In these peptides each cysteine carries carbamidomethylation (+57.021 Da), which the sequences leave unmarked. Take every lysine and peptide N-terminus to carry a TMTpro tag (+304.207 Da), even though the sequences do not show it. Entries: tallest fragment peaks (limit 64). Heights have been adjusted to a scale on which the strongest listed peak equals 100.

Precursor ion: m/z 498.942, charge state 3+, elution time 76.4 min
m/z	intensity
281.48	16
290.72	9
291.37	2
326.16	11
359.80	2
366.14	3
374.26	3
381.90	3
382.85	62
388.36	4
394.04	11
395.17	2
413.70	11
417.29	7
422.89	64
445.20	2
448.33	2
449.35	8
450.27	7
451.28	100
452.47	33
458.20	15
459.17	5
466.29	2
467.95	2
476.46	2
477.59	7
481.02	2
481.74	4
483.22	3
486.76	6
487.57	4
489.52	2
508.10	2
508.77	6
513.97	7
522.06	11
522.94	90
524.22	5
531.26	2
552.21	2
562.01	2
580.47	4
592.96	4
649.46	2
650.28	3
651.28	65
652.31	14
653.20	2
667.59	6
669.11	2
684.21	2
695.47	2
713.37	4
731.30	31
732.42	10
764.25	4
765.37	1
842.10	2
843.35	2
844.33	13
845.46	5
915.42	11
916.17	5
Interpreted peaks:
290.72,y2 2+
326.16,b3 2+
413.70,y4-H2O 2+
422.89,y4 2+
449.35,b5-H2O 2+
451.28,y1
452.47,y1 iso1
458.20,b5 2+
486.76,y5 2+
522.94,b6 2+
651.28,b3
652.31,b3 iso1
844.33,y4
845.46,y4 iso1
915.42,b5
Peptide candidates:
- MSQYTEK (possible, 60%)
- TNMTYEK (unlikely, 10%)
The fragments do not clearly separate these candidates.
Precursor neutral mass: 1493.804 Da

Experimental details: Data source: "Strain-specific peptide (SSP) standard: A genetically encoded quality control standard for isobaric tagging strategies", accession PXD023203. Material from Mus musculus was analysed. Sample conditions: material: liver; mixed channels: liver from 8 mouse strains (129S1/SvImJ, A/J, C57BL/6J, CAST/EiJ, NOD/ShiLtJ, NZO/HlLtJ, PWK/PhJ, WSB/EiJ). Protease for the digest: trypsin. These are CID spectra acquired on Orbitrap Eclipse. Fragments were measured at unit resolution, so match them within 0.5 m/z.